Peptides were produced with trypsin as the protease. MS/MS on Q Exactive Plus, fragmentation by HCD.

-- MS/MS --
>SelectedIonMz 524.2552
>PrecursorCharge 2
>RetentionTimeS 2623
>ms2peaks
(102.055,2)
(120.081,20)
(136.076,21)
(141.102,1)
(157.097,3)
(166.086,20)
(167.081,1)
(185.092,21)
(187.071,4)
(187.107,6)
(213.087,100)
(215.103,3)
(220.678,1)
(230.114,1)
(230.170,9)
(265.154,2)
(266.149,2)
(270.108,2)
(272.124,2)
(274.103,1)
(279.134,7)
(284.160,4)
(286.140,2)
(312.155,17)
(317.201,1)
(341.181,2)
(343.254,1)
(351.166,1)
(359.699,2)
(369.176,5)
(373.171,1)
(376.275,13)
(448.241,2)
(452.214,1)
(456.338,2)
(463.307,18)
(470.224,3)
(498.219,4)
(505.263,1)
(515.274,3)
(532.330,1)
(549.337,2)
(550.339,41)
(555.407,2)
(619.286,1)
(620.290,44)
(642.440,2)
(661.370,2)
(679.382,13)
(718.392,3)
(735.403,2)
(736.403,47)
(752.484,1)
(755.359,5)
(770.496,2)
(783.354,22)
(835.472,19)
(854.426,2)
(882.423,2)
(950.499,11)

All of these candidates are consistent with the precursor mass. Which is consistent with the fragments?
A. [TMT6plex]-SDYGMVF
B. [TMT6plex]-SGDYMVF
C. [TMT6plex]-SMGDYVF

Selected: C, [TMT6plex]-SMGDYVF.

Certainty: firm
Assigned peaks:
120.08  immonium F
136.08  immonium Y
166.09  y1
230.17  intact tag
265.15  y2
317.20  b1
448.24  b2
505.26  b3
620.29  b4
755.36  a5
783.35  b5
854.43  a6
882.42  b6